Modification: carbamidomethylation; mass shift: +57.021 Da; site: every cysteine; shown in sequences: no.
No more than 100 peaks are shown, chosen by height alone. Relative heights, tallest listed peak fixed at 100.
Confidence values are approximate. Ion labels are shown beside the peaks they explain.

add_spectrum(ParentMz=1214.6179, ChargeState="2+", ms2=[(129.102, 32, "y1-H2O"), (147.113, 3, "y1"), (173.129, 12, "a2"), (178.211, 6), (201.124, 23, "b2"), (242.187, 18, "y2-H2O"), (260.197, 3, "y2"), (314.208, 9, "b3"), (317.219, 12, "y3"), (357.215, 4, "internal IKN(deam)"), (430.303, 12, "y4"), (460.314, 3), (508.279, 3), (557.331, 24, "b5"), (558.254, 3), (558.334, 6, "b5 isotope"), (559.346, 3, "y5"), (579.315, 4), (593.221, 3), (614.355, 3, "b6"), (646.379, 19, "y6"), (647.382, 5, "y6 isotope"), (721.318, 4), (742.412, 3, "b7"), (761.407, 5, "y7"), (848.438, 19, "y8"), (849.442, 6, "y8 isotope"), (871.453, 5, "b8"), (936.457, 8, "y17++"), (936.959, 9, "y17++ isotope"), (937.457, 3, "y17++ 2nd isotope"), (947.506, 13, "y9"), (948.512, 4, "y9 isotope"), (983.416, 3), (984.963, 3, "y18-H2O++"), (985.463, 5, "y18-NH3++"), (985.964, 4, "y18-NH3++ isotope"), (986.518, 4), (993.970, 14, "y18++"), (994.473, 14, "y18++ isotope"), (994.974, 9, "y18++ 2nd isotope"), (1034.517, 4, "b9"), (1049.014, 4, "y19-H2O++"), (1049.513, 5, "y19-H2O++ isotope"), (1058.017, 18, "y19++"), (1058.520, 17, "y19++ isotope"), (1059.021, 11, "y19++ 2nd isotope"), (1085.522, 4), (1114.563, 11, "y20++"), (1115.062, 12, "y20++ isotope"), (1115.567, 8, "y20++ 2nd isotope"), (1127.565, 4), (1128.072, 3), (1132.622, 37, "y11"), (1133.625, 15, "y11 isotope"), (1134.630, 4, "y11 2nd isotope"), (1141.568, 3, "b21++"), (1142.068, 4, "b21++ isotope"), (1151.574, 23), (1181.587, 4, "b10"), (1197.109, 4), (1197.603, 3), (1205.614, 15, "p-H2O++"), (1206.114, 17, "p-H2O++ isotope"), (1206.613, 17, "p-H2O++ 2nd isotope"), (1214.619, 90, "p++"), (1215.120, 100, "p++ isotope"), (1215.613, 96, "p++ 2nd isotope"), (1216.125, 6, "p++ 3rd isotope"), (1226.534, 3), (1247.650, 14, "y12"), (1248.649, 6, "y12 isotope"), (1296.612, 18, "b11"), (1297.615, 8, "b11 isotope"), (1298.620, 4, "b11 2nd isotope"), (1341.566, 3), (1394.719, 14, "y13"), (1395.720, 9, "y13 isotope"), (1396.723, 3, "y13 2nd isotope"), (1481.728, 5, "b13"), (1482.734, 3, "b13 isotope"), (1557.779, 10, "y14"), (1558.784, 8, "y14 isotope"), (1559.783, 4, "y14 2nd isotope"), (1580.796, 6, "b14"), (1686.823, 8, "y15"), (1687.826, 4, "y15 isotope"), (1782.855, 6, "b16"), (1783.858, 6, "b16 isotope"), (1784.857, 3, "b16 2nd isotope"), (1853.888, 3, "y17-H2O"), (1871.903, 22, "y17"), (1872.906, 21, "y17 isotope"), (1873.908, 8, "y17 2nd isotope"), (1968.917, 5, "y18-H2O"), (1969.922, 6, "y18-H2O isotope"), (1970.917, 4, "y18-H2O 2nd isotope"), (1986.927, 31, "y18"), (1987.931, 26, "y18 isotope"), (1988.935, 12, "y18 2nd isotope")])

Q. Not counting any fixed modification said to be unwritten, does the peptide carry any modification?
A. Yes. Present: deamidation on N5.

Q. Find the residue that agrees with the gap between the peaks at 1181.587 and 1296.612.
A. The distance between the peaks is 115.025, which fits the residue mass of aspartate (D), 115.027.

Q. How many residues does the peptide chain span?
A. 22 residues.

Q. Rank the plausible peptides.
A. SIIKN(deam)GQEYFDGKVSDSELGIK
Confidence: 0.99

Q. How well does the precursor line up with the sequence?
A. The error is +1.8 ppm relative to the theoretical m/z of 1214.6157.

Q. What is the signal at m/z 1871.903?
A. m/z 1871.903 is identified as y17, representing the last 17 residues (GQEYFDGKVSDSELGIK), charge 1+.

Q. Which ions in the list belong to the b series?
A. b2, b3, b5, b6, b7, b8, b9, b10, b11, b13, b14, b16 and b21.